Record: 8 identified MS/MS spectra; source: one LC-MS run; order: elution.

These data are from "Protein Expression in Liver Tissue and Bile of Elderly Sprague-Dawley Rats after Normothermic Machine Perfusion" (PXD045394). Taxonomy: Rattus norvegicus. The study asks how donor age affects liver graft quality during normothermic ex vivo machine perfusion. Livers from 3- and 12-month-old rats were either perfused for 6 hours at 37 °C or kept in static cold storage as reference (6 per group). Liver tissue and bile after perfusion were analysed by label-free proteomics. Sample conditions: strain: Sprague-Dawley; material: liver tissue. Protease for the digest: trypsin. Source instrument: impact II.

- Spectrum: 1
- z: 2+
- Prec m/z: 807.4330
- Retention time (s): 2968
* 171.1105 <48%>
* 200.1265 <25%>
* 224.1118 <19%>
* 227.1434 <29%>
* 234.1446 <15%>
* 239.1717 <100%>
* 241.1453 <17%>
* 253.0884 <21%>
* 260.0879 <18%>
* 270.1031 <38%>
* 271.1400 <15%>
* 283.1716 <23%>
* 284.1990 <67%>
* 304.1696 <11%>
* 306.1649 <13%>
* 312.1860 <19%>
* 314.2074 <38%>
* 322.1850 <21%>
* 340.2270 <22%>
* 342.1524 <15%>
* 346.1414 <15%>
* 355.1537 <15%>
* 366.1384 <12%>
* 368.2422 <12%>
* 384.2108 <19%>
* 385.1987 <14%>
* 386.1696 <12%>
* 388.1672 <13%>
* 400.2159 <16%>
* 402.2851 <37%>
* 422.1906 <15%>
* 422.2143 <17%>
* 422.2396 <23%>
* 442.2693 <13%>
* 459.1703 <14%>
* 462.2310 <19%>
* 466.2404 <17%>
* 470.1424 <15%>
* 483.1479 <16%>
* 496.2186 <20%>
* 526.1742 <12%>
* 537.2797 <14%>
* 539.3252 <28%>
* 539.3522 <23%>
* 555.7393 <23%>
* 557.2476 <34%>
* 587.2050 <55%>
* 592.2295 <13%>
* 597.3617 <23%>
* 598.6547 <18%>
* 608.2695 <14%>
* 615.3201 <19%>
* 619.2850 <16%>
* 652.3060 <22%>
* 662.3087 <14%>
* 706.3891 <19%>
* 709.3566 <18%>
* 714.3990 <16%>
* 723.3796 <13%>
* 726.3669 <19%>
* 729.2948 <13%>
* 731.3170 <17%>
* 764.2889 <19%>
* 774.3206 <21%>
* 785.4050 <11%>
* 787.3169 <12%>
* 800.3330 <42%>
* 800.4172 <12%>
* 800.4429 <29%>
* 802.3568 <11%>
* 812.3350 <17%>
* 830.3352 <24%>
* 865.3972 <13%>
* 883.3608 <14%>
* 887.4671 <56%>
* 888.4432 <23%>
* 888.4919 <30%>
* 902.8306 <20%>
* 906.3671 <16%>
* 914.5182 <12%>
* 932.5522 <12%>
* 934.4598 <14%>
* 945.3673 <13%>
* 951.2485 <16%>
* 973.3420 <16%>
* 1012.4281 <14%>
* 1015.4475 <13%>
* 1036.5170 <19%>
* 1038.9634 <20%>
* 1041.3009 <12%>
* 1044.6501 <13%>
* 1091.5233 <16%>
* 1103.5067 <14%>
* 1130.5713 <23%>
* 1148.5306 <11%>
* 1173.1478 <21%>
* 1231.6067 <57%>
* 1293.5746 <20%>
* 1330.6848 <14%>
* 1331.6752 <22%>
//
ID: AVLVTGADSGFGHALAK, almost certain
Labelled peaks: 284.1990 b3; 1231.6067 y13; 887.4671 y9; 171.1105 b2; 314.2074 y3-17; 800.4429 y8; 539.3252 y5; 1130.5713 y12; 537.2797 y11^2; 1330.6848 y14

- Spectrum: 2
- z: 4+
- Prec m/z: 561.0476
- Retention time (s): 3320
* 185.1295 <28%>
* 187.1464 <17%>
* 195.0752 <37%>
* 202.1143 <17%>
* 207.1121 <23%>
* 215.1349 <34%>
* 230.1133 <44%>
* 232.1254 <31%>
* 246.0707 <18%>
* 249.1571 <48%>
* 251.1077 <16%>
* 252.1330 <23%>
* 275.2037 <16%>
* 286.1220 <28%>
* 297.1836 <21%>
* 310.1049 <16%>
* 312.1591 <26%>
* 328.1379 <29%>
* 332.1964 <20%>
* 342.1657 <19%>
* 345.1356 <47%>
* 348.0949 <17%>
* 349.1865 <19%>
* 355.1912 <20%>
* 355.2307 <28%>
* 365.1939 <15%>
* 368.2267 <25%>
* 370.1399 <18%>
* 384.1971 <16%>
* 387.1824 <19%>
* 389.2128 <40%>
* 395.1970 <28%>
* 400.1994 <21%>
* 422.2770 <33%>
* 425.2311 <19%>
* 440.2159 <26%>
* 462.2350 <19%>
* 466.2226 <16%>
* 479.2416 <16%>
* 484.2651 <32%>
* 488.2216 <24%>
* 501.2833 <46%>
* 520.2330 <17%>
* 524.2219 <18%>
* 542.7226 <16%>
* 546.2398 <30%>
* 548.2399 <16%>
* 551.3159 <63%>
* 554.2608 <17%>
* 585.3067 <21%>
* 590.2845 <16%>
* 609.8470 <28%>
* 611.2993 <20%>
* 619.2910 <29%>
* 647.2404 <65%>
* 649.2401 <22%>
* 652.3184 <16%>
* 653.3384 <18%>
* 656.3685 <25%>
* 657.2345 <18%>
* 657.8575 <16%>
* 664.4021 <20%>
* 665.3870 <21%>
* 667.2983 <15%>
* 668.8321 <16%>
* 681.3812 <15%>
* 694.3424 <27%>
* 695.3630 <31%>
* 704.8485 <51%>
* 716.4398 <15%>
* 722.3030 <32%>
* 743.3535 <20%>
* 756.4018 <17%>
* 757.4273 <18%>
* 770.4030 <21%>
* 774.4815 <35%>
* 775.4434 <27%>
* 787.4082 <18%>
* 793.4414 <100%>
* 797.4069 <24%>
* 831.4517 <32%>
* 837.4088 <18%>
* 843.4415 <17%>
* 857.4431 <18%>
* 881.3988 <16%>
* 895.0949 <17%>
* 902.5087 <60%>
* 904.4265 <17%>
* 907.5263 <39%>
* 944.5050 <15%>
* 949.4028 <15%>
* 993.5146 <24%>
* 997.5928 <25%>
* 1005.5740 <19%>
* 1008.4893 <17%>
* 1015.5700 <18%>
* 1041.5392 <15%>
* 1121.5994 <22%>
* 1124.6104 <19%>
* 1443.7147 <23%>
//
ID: TQDPAKAPNTPDVLEIEFKK, highly likely
Labelled peaks: 793.4414 y6; 551.3159 y4; 345.1356 b3; 230.1133 b2; 422.2770 y3; 694.3424 b7-18; 775.4434 y6-18; 312.1591 b6-18^2; 664.4021 y5; 462.2350 b9^2; 837.4088 b16-17^2; 756.4018 y13-18^2; 275.2037 y2

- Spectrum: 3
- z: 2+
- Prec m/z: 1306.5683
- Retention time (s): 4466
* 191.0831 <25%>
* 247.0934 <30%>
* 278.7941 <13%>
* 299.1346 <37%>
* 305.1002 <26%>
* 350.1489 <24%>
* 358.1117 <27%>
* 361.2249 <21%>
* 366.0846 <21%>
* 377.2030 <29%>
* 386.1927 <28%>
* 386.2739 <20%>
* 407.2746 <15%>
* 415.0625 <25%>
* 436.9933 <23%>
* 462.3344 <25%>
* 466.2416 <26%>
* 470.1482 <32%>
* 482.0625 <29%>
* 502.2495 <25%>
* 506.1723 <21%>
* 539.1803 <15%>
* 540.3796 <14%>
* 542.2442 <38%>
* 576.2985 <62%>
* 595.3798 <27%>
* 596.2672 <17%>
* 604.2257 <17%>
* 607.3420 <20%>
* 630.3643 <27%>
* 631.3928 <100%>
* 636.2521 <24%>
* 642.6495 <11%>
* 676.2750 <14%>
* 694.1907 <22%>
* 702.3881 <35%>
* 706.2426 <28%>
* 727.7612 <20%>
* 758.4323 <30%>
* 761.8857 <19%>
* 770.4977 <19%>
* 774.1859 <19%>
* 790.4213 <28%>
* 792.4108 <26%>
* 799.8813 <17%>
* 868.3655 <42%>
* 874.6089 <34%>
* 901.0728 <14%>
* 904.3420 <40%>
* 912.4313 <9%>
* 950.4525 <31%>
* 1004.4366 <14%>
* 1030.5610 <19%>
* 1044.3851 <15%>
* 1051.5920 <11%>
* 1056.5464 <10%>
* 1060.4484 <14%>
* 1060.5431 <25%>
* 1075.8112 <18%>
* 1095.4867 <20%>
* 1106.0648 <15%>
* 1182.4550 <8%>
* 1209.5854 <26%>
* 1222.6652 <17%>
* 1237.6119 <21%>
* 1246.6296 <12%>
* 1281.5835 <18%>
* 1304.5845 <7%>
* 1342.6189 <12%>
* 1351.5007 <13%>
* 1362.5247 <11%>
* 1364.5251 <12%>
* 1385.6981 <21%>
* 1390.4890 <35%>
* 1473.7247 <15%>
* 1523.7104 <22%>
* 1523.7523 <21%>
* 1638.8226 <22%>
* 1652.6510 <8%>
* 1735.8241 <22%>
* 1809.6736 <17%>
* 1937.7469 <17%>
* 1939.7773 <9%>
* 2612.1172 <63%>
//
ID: [Acetyl]-MMSGGDQEPDHYYVGIDVGTGSVR, highly likely
Labelled peaks: 576.2985 y6; 1390.4890 b12; 305.1002 b2; 506.1723 b5; 361.2249 y3; 1385.6981 y13; 761.8857 y14^2; 1222.6652 y12; 1937.7469 b17; 1652.6510 b14

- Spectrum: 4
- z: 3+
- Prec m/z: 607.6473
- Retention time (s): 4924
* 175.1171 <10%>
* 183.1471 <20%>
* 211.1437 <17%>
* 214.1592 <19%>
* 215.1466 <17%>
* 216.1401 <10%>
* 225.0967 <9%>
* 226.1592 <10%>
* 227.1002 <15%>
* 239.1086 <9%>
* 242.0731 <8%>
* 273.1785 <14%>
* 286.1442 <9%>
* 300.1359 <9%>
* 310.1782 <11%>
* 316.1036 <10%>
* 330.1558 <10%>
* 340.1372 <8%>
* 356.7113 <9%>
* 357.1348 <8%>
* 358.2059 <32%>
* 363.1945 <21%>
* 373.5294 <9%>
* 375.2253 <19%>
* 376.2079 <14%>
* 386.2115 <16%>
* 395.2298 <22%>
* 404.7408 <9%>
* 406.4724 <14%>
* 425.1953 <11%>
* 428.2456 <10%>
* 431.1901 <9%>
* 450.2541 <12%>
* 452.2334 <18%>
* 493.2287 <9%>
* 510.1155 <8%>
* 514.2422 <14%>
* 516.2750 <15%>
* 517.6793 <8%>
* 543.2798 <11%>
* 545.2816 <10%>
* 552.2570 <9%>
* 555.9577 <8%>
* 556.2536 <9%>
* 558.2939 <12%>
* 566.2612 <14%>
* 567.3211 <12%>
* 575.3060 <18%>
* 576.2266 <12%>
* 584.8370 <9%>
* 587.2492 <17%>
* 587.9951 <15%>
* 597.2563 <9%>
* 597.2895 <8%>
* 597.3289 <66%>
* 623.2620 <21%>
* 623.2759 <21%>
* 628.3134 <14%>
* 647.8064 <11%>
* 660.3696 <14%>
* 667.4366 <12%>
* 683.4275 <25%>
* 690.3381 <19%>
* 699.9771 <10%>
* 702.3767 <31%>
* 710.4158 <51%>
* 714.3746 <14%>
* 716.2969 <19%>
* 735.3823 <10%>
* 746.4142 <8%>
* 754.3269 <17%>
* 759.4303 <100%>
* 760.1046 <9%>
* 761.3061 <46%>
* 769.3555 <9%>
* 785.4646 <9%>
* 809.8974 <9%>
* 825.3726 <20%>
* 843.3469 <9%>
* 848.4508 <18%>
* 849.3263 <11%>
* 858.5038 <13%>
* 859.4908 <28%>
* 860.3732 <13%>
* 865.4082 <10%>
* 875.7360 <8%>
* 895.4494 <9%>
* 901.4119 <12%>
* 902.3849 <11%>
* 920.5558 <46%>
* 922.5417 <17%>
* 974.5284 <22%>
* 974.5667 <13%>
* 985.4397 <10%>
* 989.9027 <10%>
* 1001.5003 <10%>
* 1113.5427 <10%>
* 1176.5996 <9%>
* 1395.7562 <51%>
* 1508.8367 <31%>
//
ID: TRLPEIPLFMMETSR, almost certain
Labelled peaks: 597.3289 b5; 710.4158 b6; 920.5558 b8; 395.2298 b7-18^2; 623.2759 y5; 363.1945 y3; 175.1171 y1

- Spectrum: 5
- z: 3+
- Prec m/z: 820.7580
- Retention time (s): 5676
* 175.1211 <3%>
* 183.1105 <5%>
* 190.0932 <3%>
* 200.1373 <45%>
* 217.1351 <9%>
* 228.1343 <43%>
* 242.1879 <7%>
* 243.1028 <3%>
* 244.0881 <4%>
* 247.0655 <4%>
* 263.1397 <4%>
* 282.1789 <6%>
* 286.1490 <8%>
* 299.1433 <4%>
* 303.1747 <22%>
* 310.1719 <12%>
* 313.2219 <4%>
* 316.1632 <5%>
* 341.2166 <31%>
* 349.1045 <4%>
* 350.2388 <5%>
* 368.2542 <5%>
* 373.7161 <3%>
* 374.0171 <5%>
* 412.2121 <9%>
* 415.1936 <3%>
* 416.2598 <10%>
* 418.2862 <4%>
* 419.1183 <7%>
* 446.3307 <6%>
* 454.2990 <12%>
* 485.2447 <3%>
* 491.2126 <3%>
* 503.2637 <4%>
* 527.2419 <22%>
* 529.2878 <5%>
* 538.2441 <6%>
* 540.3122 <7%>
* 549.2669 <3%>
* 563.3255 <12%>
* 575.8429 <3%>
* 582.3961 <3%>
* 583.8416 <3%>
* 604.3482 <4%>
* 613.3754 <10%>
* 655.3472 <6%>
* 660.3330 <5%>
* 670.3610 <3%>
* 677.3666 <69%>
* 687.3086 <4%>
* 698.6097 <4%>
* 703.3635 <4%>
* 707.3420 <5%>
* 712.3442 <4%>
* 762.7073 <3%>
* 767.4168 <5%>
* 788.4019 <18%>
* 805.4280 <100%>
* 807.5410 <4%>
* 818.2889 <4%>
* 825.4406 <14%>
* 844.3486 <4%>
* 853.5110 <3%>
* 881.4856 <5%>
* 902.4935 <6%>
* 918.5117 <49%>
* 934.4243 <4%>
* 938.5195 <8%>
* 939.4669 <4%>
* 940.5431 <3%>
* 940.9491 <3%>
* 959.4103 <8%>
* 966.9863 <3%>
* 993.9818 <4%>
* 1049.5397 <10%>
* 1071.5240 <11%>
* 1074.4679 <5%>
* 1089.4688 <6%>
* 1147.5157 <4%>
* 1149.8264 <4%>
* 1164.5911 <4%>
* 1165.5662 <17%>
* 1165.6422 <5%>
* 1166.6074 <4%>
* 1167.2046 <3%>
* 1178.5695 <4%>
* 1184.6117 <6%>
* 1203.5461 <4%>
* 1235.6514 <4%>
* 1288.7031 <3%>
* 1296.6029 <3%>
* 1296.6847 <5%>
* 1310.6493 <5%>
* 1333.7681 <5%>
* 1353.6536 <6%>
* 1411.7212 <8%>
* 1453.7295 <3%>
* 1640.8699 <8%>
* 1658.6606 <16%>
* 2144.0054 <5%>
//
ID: NLILKPGGSLDGMDMLQNFLQR, almost certain
Labelled peaks: 805.4280 y6; 677.3666 y5; 918.5117 y7; 200.1373 a2; 228.1343 b2; 341.2166 b3; 527.2419 int. PGGSLD; 303.1747 y2; 788.4019 y6-17; 563.3255 y4; 454.2990 b4; 1049.5397 y8; 416.2598 y3; 286.1490 y2-17; 1411.7212 b14; 419.1183 int. DGMD; 1296.6847 b13; 1165.6422 b12; 313.2219 a3; 1164.5911 y9; 940.9491 b18-17^2; 582.3961 b5; 175.1211 y1

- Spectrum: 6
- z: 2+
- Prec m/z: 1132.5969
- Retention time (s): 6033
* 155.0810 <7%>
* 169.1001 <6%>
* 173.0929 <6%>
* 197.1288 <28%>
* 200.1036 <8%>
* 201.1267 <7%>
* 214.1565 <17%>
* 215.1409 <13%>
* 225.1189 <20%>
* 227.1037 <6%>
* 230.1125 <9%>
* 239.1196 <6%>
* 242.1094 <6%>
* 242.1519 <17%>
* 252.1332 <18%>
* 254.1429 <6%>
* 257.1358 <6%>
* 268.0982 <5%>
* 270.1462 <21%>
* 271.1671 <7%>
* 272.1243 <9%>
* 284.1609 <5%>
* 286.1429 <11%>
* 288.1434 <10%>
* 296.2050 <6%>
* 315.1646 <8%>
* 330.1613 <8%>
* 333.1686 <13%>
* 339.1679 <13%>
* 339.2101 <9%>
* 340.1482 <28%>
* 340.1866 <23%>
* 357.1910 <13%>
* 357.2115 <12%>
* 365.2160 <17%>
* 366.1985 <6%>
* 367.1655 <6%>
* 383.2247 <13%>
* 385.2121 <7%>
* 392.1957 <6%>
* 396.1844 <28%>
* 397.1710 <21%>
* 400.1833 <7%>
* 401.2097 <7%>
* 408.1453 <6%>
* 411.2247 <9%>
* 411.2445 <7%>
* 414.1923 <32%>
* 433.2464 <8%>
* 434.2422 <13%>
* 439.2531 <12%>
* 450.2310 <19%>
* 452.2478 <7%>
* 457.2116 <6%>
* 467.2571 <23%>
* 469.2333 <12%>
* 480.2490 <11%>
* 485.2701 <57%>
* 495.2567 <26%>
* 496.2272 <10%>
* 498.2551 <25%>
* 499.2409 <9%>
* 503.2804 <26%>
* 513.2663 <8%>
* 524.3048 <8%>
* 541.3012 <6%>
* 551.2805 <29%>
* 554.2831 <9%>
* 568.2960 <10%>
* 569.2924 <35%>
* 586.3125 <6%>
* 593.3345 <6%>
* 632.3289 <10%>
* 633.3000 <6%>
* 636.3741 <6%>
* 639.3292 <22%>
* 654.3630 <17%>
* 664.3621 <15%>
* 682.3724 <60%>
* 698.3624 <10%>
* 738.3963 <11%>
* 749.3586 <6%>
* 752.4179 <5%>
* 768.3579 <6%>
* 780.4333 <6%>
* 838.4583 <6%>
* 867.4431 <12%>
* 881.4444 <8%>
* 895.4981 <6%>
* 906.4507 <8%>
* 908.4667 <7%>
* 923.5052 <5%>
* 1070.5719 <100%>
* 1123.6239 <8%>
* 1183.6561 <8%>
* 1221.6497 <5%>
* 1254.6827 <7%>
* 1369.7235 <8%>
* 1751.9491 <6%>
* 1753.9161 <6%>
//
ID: QLDGVPATIDALPEIVEAVEGK, highly likely
Labelled peaks: 1070.5719 y10; 485.2701 y5-18; 569.2924 int. PATIDA; 414.1923 b4; 340.1482 b3-17; 396.1844 b4-18; 503.2804 y5; 495.2567 b5-18; 498.2551 int. PATID; 340.1866 int. LPE; 397.1710 b4-17; 270.1462 int. PAT; 252.1332 int. PAT-18; 214.1565 a2; 242.1519 b2; 339.1679 b3-18; 439.2531 int. PEIV; 568.2960 int. PEIVE; 632.3289 y6; 272.1243 int. DGV; 411.2247 int. ALPE; 1369.7235 y13; 1183.6561 y11; 513.2663 b5; 315.1646 y3-18; 1254.6827 y12; 1751.9491 y17; 895.4981 b9

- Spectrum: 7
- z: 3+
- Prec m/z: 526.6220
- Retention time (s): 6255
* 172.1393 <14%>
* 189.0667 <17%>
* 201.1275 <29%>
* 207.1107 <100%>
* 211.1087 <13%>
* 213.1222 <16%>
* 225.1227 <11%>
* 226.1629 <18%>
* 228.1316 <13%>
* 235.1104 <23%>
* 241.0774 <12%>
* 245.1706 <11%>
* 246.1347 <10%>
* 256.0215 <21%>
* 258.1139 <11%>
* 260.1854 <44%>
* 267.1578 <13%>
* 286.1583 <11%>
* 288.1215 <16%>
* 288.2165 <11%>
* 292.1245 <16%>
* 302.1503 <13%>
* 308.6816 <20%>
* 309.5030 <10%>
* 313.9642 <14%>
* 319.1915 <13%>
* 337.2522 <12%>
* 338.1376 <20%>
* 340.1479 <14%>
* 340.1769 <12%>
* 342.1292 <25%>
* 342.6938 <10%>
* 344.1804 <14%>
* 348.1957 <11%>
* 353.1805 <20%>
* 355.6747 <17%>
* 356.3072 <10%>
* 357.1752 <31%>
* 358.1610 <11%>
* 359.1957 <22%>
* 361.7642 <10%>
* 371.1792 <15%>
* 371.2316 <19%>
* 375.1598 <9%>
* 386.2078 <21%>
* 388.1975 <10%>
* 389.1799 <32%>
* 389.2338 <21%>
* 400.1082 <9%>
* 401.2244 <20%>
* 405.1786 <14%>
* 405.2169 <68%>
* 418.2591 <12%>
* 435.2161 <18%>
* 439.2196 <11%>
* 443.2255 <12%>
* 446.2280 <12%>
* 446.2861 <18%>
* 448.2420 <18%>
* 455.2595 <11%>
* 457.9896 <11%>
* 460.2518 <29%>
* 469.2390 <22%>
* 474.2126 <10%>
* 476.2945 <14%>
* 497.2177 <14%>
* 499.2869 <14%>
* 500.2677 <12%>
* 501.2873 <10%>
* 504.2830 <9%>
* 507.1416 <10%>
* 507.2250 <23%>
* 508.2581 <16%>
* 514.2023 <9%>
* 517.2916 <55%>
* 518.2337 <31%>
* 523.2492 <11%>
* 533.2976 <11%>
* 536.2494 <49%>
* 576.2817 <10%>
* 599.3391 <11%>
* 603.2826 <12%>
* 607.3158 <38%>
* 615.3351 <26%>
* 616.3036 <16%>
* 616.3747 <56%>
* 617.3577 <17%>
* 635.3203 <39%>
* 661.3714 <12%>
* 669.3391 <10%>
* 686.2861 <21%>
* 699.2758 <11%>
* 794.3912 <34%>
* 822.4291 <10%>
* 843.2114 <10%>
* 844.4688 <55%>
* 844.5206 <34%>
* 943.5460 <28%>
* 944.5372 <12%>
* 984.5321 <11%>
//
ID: SFLGMVVDIVQELK, almost certain
Labelled peaks: 207.1107 a2; 405.2169 b4; 616.3747 y5; 517.2916 y4; 844.4688 y7; 536.2494 b5; 635.3203 b6; 357.1752 int. VQE; 518.2337 b5-18; 943.5460 y8; 235.1104 b2; 389.2338 y3; 308.6816 y5^2; 371.2316 y3-18; 508.2581 a5; 499.2869 y4-18; 302.1503 int. LGM; 500.2677 y4-17; 348.1957 b3; 599.3391 y5-17

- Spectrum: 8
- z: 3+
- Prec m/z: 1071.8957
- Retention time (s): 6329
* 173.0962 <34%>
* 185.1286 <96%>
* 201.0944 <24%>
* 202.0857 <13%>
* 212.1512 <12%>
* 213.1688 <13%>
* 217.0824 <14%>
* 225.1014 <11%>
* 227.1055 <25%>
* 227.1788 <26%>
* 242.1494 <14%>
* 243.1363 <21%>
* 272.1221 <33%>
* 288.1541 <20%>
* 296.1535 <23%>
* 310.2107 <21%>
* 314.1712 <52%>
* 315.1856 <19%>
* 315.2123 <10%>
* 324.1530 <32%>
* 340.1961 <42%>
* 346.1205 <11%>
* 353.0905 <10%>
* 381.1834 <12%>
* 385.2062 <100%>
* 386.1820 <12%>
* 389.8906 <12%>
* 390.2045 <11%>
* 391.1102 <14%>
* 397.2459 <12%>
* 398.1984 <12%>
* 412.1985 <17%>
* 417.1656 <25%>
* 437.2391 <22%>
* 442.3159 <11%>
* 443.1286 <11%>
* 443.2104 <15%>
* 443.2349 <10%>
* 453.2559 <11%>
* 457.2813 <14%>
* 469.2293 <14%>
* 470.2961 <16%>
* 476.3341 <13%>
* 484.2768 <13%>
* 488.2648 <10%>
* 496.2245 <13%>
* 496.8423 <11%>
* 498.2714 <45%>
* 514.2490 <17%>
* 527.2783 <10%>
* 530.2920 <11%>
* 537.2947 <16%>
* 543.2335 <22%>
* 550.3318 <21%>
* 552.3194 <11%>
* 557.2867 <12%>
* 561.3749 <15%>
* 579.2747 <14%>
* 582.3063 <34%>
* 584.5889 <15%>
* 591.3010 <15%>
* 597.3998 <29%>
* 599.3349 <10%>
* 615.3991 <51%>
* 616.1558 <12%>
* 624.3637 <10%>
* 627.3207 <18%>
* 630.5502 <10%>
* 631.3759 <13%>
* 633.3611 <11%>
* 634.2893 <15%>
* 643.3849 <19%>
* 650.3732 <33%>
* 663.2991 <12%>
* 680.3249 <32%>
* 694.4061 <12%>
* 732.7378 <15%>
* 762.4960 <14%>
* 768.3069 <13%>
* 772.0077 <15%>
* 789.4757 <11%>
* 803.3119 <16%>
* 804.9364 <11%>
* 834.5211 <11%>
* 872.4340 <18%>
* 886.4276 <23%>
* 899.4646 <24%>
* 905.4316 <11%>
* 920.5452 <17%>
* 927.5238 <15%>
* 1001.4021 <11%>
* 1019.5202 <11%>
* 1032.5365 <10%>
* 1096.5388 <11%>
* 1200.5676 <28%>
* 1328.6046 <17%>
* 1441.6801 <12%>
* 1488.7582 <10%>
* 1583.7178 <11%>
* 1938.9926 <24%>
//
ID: LAEALEPELPLVLAEAILKEEFDTEFQR, highly likely
Labelled peaks: 385.2062 b4; 185.1286 b2; 314.1712 b3; 680.3249 y5; 1938.9926 y16; 296.1535 b3-18; 627.3207 b6; 1328.6046 y10; 579.2747 y4; 1441.6801 y11; 663.2991 y5-17; 1019.5202 y17^2; 599.3349 a6